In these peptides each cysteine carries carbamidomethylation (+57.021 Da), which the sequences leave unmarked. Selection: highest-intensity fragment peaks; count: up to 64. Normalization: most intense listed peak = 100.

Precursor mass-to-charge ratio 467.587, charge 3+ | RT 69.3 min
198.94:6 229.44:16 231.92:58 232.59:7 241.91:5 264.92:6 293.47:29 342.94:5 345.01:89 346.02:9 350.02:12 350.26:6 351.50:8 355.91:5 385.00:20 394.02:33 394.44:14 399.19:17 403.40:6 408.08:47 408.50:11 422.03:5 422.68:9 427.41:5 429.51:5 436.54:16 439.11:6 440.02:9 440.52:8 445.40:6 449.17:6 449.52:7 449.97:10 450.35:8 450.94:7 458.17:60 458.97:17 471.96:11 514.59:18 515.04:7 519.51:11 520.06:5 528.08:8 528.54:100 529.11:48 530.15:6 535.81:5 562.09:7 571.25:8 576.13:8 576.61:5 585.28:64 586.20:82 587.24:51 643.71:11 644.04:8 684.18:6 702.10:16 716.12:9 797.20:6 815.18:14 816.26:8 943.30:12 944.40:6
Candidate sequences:
1) AVHCFSIGALLGR (0.99)
Modifications: only the fixed ones | Monoisotopic mass: 1399.7394 Da | Bond coverage: 7 of 12 | Residues the ladder does not order: A1-F5, G12-R13
Fragment matches:
- b10 2+, 528.54
- y3, 345.01
- y6, 586.20
- b11 2+, 585.28
- y4, 458.17
- y2, 231.92
- y5, 529.11
- b7 2+, 408.08
- y8 2+, 394.02
- y6 2+, 293.47
- b7-H2O 2+, 399.19
- y4 isotope, 458.97
- b6, 702.10
- b8 2+, 436.54
- y4 2+, 229.44
- b7, 815.18
- y7 2+, 350.02
- b9, 943.30
- b9 2+, 471.96
- b4-H2O, 449.97
- a4 or y4-H2O, 440.02
- b6 2+, 351.50
- b7 isotope, 816.26
- b11-H2O 2+, 576.13
- y5 isotope, 530.15
- b6-H2O, 684.18
- b7-H2O, 797.20
- b9 isotope, 944.40

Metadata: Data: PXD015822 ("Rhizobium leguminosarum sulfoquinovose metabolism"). The biological source of the sample is Rhizobium cf. leguminosarum. Whole-cell lysates in SDS buffer, acetone precipitation, urea/thiourea resuspension, TCEP reduction, chloroacetamide alkylation, overnight trypsin digestion, C18 StageTip cleanup; label-free DDA on LTQ Orbitrap Elite. Sample details: material: whole cell lysate; treatment: sulfoquinovose. The digesting enzyme was trypsin. MS instrument: LTQ Orbitrap Elite | fragmentation: CID. MS2 resolution: low (0.5 m/z tolerance).